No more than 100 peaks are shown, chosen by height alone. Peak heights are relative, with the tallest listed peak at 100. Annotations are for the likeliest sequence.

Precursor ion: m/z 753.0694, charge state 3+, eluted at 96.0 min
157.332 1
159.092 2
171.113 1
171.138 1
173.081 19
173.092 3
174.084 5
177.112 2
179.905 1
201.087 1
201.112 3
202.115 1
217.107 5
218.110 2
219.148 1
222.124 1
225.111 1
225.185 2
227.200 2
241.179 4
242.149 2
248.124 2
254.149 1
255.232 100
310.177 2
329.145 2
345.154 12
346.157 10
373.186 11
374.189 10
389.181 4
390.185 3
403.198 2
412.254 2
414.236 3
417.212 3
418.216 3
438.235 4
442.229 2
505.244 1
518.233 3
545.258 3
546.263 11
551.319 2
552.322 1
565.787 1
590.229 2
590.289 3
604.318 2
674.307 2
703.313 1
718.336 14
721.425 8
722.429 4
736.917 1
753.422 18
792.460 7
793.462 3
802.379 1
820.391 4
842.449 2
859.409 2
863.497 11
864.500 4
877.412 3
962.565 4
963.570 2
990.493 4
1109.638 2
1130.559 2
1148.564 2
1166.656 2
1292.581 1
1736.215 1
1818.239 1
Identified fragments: y2 = 310.18; y4 = 438.24; y5 = 551.32; y5 isotope = 552.32; b5-18 = 590.23; b6-18 = 703.31; y7 = 721.43; y7 isotope = 722.43; y8 = 792.46; y8 isotope = 793.46; b7-18 = 802.38; b7 = 820.39; b8-18 = 859.41; y9 = 863.50; y9 isotope = 864.50; b8 = 877.41; y10 = 962.57; y10 isotope = 963.57; b9 = 990.49; y11 = 1109.64; b11-18 = 1130.56; b11 = 1148.56; y12 = 1166.66
Proposed sequence: ESPFM(ox)LVGITGFVAAGLIGAYK (prob. 0.99)
Elemental formula: C106H165N23O29S
Error: -0.0 ppm
Order not fixed by the main ion series: E1-V7, G16-L17, G19-A20, Y21-K22

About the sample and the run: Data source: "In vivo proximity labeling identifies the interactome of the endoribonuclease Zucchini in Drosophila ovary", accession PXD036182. organism=Drosophila melanogaster. Experimental condition: material: ovary; extract: streptavidin-enriched biotinylated peptides. The digesting enzyme was trypsin. Acquisition: HCD on Orbitrap Eclipse.